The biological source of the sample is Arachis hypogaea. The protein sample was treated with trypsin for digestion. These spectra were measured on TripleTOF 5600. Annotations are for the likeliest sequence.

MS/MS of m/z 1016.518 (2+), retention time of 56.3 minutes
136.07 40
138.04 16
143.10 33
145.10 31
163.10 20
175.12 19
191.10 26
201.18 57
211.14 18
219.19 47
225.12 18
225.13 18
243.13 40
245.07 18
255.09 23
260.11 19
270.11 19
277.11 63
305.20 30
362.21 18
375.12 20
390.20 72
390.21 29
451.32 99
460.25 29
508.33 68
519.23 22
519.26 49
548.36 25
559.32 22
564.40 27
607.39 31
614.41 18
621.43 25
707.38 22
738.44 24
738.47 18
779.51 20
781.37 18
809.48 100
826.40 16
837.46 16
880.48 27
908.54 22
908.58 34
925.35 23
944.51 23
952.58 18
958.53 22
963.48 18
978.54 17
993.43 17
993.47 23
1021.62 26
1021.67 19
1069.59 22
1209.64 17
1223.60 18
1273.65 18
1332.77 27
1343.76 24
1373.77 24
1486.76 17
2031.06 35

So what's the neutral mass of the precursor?
Applying (m/z − 1.00728) × 2 yields 2031.021 Da.

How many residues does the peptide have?
The peptide is 16 residues long.

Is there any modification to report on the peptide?
Yes, record acetylation on the N-terminus and an iTRAQ 8-plex tag on K16.

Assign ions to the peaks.
y1 +K[iTRAQ8plex] 451.32, y2 +G 508.33, y3 +V 607.39, y4 +M 738.44, y5 +A 809.48, y6 +V 908.54, y7 +L 1021.62, b2 +[Acetyl]-SI 243.13, b3 +F 390.20, b4 +E 519.23, b11 1223.60, y11-H2O 1332.77, b2-H2O 225.13, b9-H2O 993.43, a3 362.21, imm Y 136.07

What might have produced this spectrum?
[Acetyl]-SIFEYNGSALVAMVGK[iTRAQ8plex]
Estimated probability: 99%

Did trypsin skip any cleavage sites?
No missed sites.

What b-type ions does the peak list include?
b2, b3, b4 and b11.

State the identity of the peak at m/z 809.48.
For m/z 809.48, the assignment is y5: the last 5 residues (AMVGK), charge 1+.